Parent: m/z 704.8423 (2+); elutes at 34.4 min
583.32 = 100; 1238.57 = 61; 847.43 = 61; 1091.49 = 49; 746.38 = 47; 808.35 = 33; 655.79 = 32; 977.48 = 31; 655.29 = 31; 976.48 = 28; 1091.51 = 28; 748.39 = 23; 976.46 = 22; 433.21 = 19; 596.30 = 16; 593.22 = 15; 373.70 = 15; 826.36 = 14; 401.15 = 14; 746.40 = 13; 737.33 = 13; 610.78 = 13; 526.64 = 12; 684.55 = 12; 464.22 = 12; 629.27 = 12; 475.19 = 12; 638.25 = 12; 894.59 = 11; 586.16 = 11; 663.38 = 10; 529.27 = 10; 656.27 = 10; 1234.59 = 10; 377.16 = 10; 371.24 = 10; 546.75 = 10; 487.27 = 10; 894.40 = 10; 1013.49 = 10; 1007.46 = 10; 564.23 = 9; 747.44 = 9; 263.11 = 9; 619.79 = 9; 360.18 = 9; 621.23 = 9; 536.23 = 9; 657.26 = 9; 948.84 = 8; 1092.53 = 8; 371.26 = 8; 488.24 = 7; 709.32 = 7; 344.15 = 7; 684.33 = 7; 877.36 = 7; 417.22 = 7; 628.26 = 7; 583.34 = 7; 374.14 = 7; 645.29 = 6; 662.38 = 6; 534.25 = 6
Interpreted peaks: 371.24: y3 +PVR | 583.32: y5 +PD | 746.38: y6 +Y | 373.70: y6++ | 847.43: y7 +T | 976.48: y8 +E | 1091.51: y9 +D | 1238.57: y10 +F | 619.79: y10++ | 433.21: b4 | 826.36: b7 +ETY | 610.78: y10-H2O++ | 645.29: b6-H2O | 808.35: b7-H2O | 977.48: y8 isotope
Proposed sequence: AVFDETYPDPVR
Assignment confidence: 0.99
Backbone bonds with an ion: 7 of 11 | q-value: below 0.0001 | Protein: Alanine--tRNA ligase, cytoplasmic (AARS1, P49588) | Residues: 684-695

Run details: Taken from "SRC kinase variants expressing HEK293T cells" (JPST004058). The material is from Homo sapiens. Experimental condition: strain: HEK293T; material: cell lysate; extract: TiO2 phosphopeptide enrichment; genotype: GFP only (control). Peptides were generated by digestion with trypsin.